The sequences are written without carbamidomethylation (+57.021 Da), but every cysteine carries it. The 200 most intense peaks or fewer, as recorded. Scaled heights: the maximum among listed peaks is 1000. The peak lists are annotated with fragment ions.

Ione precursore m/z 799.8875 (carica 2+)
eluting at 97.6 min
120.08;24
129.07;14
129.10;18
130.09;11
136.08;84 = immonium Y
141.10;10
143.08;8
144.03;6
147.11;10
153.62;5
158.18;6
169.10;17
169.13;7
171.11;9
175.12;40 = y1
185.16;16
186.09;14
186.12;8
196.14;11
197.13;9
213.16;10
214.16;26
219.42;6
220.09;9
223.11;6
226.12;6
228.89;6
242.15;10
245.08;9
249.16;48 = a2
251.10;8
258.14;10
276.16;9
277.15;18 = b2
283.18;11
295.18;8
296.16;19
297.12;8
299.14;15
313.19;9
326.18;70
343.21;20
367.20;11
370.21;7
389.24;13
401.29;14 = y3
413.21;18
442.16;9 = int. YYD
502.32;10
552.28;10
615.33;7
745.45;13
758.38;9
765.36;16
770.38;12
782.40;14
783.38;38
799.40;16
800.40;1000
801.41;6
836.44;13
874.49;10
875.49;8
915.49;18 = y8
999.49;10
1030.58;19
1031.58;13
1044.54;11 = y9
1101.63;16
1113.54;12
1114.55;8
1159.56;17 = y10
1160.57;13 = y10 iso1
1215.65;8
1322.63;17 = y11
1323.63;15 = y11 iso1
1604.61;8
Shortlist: {"IYYDEDGNLDLLR": 0.99}
Formula: C71H107N17O25
Calculated mass: 1597.7624 Da
Precursor mass error: -1.2 ppm
Backbone bonds with an ion: 6 of 12
Stretches of unproven order: I1-Y2, D6-D10

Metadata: Sample details: organism: Clostridium kluyveri-dominated enrichment culture; material: cell pellet; medium: mineral medium. The sample was digested using trypsin. Setup: Q Exactive, HCD.